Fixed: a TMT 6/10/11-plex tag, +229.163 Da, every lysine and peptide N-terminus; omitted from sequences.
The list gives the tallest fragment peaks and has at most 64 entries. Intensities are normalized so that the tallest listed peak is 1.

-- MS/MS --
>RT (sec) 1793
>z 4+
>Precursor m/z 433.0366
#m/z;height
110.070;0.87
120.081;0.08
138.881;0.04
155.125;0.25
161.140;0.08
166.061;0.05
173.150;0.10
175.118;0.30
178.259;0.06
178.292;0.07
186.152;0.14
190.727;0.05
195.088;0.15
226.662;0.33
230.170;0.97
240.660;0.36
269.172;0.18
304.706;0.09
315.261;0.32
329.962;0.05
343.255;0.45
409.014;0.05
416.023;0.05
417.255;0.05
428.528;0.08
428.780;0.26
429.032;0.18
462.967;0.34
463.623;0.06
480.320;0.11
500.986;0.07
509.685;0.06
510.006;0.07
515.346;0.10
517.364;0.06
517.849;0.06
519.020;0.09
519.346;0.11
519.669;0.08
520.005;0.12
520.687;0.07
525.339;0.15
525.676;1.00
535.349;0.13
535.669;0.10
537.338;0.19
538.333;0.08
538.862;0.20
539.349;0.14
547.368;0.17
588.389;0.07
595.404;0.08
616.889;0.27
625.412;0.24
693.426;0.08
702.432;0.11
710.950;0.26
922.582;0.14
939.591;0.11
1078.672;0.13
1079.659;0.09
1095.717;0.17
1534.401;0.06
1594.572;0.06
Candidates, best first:
- IHGVGFKKR - 99%
PTMs: only the fixed ones
Molecular formula: C72[13C]12H140N19[15N]3O16
Share of listed intensity explained: 51%
Bond coverage: 6 of 8
Neutral mass: 1728.117 Da
Order not fixed by the main ion series: F6-K8
Marked peaks: 175.118 y1, 547.368 y5(2+), 625.412 y7(2+), 462.967 y8(3+), 343.255 b1, 480.320 b2, 240.660 b2(2+), 537.338 b3, 269.172 b3(2+), 693.426 b5, 515.346 y2-NH3, 538.862 y5-NH3(2+), 588.389 y6-NH3(2+), 315.261 a1, 428.528 prec-H2O(4+), 428.780 prec-NH3(4+), 195.088 internal HG, 110.070 imm. H, 120.081 imm. F, 230.170 tag ion, 429.032 prec-NH3(4+) iso1

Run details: Species in the dataset: Homo sapiens and Rattus norvegicus. For digestion, Arg-C was used. Precursors were fragmented using HCD; instrument: Orbitrap Fusion Lumos.